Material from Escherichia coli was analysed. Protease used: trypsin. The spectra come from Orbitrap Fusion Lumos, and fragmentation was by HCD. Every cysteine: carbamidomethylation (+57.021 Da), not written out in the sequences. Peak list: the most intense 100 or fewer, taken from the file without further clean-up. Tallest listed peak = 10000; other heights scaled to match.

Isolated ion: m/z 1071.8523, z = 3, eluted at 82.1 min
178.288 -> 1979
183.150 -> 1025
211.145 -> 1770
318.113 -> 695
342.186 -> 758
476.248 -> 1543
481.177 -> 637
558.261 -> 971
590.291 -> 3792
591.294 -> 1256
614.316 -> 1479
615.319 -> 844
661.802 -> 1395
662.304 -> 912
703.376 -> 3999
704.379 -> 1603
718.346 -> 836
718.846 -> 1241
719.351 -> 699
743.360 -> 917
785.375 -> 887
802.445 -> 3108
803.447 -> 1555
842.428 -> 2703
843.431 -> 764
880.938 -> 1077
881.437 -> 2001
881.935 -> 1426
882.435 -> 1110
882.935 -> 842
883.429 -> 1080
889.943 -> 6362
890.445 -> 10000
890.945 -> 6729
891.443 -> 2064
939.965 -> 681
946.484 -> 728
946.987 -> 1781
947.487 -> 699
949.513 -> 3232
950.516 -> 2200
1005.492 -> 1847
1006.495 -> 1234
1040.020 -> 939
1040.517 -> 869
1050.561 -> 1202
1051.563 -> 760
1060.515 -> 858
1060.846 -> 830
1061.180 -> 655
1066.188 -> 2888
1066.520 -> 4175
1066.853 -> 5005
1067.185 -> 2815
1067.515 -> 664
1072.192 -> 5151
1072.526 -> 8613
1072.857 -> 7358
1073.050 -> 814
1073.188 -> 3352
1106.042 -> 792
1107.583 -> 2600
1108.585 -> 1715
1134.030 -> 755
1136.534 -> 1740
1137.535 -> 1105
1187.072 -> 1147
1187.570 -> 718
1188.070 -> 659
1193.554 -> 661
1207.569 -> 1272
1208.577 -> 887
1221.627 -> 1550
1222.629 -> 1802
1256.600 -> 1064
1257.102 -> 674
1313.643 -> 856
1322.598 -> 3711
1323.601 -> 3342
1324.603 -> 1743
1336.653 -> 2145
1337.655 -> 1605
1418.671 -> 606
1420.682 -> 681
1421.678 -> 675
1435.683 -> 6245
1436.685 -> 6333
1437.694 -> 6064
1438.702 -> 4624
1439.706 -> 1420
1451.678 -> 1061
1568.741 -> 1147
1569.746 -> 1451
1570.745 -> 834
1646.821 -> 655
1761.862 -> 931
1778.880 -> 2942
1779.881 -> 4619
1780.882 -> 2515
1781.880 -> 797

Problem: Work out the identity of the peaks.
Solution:
* 476.25 = y4
* 590.29 = y5 +N
* 703.38 = y6 +I
* 802.45 = y7 +V
* 949.51 = y8 +F
* 1050.56 = y9 +T
* 1107.58 = y10 +G
* 1221.63 = y11 +N
* 1336.65 = y12 +D
* 1568.74 = y14 +MT
* 1778.88 = y16 +PL
* 889.94 = y16++
* 946.48 = y17++ +I
* 614.32 = b5
* 743.36 = b6 +E
* 842.43 = b7 +V
* 1005.49 = b8 +Y
* 1136.53 = b9 +M
* 1193.55 = b10 +G
* 1322.60 = b11 +E
* 661.80 = b11++
* 1435.68 = b12 +I
* 718.35 = b12++
* 1420.68 = y13-NH3
* 1761.86 = y16-NH3
* 880.94 = y16-H2O++
* 881.44 = y16-NH3++
* 1066.19 = parent-NH3+++
* 183.15 = int IP-CO
* 211.15 = int IP
* 318.11 = int MGE
* 342.19 = int PLM
* 481.18 = int YMGE
* 558.26 = int PLMTD
* 591.29 = y5 iso1
* 615.32 = b5 iso1
* 662.30 = b11++ iso1
* 704.38 = y6 iso1
* 718.85 = b12++ iso1
* 719.35 = b12++ iso2
* 803.45 = y7 iso1
* 843.43 = b7 iso1
* 881.94 = y16-NH3++ iso1
* 882.44 = y16-NH3++ iso2
* 882.94 = y16-NH3++ iso3
* 890.45 = y16++ iso1
* 890.95 = y16++ iso2
* 891.44 = y16++ iso3
* 950.52 = y8 iso1
* 1006.50 = b8 iso1
* 1051.56 = y9 iso1
* 1066.52 = parent-NH3+++ iso1
* 1066.85 = parent-NH3+++ iso2
* 1067.19 = parent-NH3+++ iso3
* 1108.59 = y10 iso1
* 1137.54 = b9 iso1
* 1222.63 = y11 iso1
* 1323.60 = b11 iso1
* 1324.60 = b11 iso2
* 1337.66 = y12 iso1
* 1421.68 = y13-NH3 iso1
* 1436.69 = b12 iso1
* 1437.69 = b12 iso2
* 1438.70 = b12 iso3
* 1569.75 = y14 iso1
* 1570.75 = y14 iso2
* 1779.88 = y16 iso1
* 1780.88 = y16 iso2
* 1781.88 = y16 iso3

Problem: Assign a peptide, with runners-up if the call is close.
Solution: DIKEQEVYMGEIPLMTDNGTFVINGTE[Methyl]R - 90%

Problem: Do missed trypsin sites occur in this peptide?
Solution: 1: after K3.